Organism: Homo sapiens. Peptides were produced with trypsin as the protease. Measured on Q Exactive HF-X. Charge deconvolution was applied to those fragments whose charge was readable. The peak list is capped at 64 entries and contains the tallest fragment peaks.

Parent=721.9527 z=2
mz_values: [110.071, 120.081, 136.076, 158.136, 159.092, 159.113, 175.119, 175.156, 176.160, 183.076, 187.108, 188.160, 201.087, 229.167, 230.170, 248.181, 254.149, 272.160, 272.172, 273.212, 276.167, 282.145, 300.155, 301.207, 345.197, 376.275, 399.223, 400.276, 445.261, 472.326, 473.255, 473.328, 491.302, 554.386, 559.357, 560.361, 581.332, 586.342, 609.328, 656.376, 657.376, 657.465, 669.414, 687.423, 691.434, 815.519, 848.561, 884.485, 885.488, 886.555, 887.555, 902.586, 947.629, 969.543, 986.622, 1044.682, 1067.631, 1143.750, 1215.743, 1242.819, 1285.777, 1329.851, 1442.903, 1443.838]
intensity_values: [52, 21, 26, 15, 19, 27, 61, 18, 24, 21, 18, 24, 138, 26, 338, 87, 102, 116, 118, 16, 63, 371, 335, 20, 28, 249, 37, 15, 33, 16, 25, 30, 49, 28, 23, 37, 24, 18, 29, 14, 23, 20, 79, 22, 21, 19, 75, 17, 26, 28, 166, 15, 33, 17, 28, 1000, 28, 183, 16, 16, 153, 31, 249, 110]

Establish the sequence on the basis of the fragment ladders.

At charge 2+, a precursor m/z of 721.9527 gives a neutral mass of 1441.891 Da.

y ladder, read from the C-terminal end, beginning with water plus a proton (19.018):
y1 376.275: +357.257 = K(+229.16)
y2 491.302: +115.027 = D
y3 848.561: +357.259 = K(+229.16)
y4 947.629: +99.068 = V
y5 1044.682: +97.053 = P
y6 1143.750: +99.068 = V
y7 1242.819: +99.069 = V
y8 1329.851: +87.032 = S
From the last y ion to the whole peptide (MH+): 113.05 = A with the terminal +42.01

b series, read from the N-terminus, starting from a proton (1.007):
b2 201.087: +200.080 = a mass that would fit A + E
b3 300.155: +99.068 = V
b4 399.223: +99.068 = V
b? 1067.631: +668.408 = a gap, left open
Remainder from the last b ion to MH+ minus water: 357.26 = K(+229.16)

This spectrum was matched to (+42.01)-ASVVPVK(+229.16)DK(+229.16), which has a computed mass of 1441.891 Da.

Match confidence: confident, 99%
Explained peaks:
m/z 376.275: y_1
m/z 491.302: y_2
m/z 848.561: y_3
m/z 947.629: y_4
m/z 1044.682: y_5
m/z 1143.750: y_6
m/z 1242.819: y_7
m/z 1329.851: y_8
m/z 201.087: b_2
m/z 300.155: b_3
m/z 399.223: b_4
m/z 1067.631: b_8
m/z 183.076: b_2-H2O
m/z 282.145: b_3-H2O
m/z 272.160: a_3
m/z 1442.903: precursor
m/z 159.113: SV-CO internal
m/z 187.108: SV internal
m/z 554.386: PVK(+229.16) internal
m/z 669.414: PVK(+229.16)D internal
m/z 230.170: whole tag